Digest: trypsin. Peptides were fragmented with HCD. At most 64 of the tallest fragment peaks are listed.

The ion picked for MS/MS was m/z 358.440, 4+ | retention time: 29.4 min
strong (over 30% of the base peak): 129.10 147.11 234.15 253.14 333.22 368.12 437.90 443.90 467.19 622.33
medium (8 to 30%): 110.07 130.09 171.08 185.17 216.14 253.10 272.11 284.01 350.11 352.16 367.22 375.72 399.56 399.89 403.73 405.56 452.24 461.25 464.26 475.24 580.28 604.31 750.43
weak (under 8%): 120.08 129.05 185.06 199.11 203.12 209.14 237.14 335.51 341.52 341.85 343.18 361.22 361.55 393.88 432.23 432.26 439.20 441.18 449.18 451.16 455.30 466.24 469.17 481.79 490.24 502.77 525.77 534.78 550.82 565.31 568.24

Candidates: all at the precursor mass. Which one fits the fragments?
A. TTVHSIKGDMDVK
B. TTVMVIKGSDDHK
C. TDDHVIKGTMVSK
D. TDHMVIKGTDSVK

Answer: C

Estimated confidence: 99%
Peak identities: 110.07 is Imm-H, 129.10 is y1-18, 130.09 is y1-17, 147.11 is y1, 209.14 is int HV-28, 216.14 is y2-18, 234.15 is y2, 237.14 is int HV, 253.10 is int DH, 333.22 is y3, 352.16 is int DHV, 367.22 is y10^3, 368.12 is int DDH, 375.72 is y7^2, 405.56 is y11^3, 432.26 is y8^2, 441.18 is a4, 443.90 is y12^3, 451.16 is b4-18, 464.26 is y4, 467.19 is int DDHV, 469.17 is b4, 475.24 is b9-18^2, 481.79 is y9^2, 565.31 is y5, 568.24 is b5, 604.31 is y6-18, 622.33 is y6, 750.43 is y7